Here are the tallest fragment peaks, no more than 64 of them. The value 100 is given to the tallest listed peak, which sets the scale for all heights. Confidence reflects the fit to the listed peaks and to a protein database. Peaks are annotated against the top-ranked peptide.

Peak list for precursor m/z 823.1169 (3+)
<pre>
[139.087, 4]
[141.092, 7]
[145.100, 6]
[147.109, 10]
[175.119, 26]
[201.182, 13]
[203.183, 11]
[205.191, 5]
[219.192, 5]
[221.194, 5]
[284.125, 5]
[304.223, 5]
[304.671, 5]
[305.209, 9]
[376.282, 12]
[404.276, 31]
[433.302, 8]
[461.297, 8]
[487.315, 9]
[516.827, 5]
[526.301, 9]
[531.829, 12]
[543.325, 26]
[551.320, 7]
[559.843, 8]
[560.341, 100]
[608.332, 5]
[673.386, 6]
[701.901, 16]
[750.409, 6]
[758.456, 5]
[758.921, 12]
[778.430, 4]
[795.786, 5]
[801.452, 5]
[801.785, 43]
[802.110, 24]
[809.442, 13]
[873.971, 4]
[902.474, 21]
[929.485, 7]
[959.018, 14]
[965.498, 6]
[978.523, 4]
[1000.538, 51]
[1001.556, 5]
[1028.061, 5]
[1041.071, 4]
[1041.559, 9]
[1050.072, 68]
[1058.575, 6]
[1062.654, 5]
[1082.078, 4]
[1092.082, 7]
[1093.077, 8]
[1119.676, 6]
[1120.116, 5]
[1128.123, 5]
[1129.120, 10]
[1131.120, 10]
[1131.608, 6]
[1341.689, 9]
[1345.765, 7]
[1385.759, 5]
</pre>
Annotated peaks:
y1	175.119
y5	543.325
y7	1062.654
y7(2+)	531.829
y10(2+)	701.901
y11(2+)	758.921
y12(2+)	809.442
y13(2+)	873.971
y14(2+)	902.474
y15(2+)	959.018
b1	404.276
b2	551.320
y5-17	526.301
y10-17	1385.759
y11-17(2+)	750.409
b2-64	487.315
b7-64	1001.556
b10-64	1341.689
b15-17(2+)	1082.078
a1	376.282
p-64(3+)	801.785
Possible sequences:
- (+304.21)-VM(+15.99)LGETNPAD(+57.02)SK(+304.21)PGTIR | likely

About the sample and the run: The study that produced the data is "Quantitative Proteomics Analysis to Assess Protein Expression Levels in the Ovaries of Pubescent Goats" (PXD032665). Taxon: Capra hircus. Conditions of this sample: strain: Anhui white goat; material: ovary; itraq mix: prepubertal and pubertal ovaries. The proteins underwent trypsin digestion. The peptides were measured on Q Exactive HF.